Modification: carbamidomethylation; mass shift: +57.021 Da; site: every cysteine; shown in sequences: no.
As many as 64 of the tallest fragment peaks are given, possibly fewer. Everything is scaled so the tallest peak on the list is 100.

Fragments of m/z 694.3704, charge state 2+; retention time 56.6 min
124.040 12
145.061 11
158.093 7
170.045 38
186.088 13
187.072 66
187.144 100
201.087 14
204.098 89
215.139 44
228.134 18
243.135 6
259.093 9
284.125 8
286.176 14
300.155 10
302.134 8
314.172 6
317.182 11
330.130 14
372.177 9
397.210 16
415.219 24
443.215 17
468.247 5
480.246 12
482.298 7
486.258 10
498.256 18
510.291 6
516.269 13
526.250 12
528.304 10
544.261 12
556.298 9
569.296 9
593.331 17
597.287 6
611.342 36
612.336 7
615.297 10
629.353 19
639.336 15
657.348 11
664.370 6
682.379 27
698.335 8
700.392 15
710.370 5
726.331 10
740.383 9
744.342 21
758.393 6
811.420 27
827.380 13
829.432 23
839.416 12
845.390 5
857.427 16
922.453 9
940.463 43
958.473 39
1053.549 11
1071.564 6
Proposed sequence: TIAETLAEELINA
Assignment confidence: very strong, 99%
Elemental formula: C60H102N14O23; Theoretical neutral mass: 1386.7242 Da; Explained intensity: 69%; Bonds covered: 10 of 12; From protein: Small ribosomal subunit protein uS7 (RPS5, P26783); Organism: Saccharomyces cerevisiae; Cleavage: one end was not made by the enzyme; Order not fixed by the main ion series: T1-I2, N12-A13
Fragment matches:
204.10,y2
317.18,y3
215.14,b2
286.18,b3
415.22,b4
516.27,b5
629.35,b6
700.39,b7
829.43,b8
958.47,b9
1071.56,b10
186.09,y2-H2O
187.07,y2-NH3
300.16,y3-NH3
397.21,b4-H2O
498.26,b5-H2O
611.34,b6-H2O
682.38,b7-H2O
811.42,b8-H2O
940.46,b9-H2O
1053.55,b10-H2O
187.14,a2
201.09,internal-AE
228.13,internal-IN
243.14,internal-EL
259.09,internal-EE
284.13,internal-AET-H2O
302.13,internal-AET
314.17,internal-IAE
330.13,internal-AEE
372.18,internal-EEL
443.22,internal-LAEE

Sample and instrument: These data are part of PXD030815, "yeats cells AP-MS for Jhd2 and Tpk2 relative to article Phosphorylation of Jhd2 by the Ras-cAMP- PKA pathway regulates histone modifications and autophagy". Organism: Saccharomyces cerevisiae. The sample: material: affinity-purified protein complexes from cell lysate; medium: YPD rich medium; time: grown to OD600 1.0; extract: anti-FLAG or IgG bead affinity purification, on-bead trypsin digest. The proteins underwent trypsin digestion. Instrument: Q Exactive HF (fragmentation by HCD).